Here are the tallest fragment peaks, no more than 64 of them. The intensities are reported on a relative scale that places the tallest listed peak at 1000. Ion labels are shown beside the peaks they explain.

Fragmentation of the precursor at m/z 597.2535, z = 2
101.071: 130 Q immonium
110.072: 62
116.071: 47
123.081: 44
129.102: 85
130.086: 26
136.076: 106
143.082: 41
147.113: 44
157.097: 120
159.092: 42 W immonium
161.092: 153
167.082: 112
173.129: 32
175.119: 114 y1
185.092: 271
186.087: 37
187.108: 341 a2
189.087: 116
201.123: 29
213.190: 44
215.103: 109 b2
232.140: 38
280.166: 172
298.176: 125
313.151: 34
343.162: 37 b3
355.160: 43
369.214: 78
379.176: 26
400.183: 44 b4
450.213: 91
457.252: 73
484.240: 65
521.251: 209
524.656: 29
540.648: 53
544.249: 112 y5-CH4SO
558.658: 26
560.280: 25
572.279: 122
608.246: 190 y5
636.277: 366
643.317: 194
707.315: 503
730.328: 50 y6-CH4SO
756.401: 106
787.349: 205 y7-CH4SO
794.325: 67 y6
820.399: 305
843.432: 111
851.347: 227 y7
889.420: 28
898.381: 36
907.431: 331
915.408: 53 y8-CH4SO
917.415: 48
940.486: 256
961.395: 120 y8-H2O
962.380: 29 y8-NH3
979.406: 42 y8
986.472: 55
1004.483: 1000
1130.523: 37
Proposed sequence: DVQGWGM[Oxidation]NDR
Posterior probability: 99%
PTMs: oxidation on M7
Monoisotopic mass: 1192.4931 Da
Mass error: -0.6 ppm
Matched intensity: 24%
Bonds covered: 5 of 9
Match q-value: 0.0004
Measured neutral mass: 1192.492 Da
Order taken from the database: D1-V2, G6-D9

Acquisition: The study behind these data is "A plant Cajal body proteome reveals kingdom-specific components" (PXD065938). organism=Nicotiana benthamiana. Conditions of this sample: material: leaf; extract: streptavidin-enriched biotinylated proteins; treatment: biotin labelling; method: Q Exactive HF, top7; pooled peak list. Protein digestion was performed with trypsin. Fragment m/z values are singly charged equivalents where a charge could be assigned, and as recorded otherwise.